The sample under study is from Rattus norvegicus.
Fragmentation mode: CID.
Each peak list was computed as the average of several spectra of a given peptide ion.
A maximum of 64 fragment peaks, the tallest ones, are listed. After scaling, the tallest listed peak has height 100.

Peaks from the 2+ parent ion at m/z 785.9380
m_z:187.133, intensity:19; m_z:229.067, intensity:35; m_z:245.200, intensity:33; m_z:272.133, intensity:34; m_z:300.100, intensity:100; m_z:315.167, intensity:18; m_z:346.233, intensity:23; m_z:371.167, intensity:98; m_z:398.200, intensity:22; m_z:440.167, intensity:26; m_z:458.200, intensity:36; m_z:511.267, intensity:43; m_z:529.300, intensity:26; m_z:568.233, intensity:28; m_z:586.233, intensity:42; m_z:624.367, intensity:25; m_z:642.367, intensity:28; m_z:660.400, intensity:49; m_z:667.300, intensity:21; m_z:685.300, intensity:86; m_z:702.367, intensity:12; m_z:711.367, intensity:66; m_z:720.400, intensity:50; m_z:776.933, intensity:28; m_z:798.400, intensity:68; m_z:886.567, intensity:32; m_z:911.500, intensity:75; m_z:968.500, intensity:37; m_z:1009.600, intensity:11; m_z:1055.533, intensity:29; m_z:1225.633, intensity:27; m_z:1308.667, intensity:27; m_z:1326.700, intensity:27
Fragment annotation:
  346.23 y3
  660.40 y7
  886.57 y9
  371.17 b4
  458.20 b5
  586.23 b6
  685.30 b7
  798.40 b8
  911.50 b9
  968.50 b10
  1055.53 b11
  1225.63 b13
  1326.70 b14
  642.37 y7-H2O
  440.17 b5-H2O
  568.23 b6-H2O
  667.30 b7-H2O
  1308.67 b14-H2O
  272.13 a3
  776.93 precursor-H2O^2
  315.17 SQV internal
Match: (ac)-ADAASQVLLGSGLTIL (confident, 99%)
Calculated mass: 1569.8614 Da; Matched intensity: 66%; Backbone bonds with an ion: 10 of 15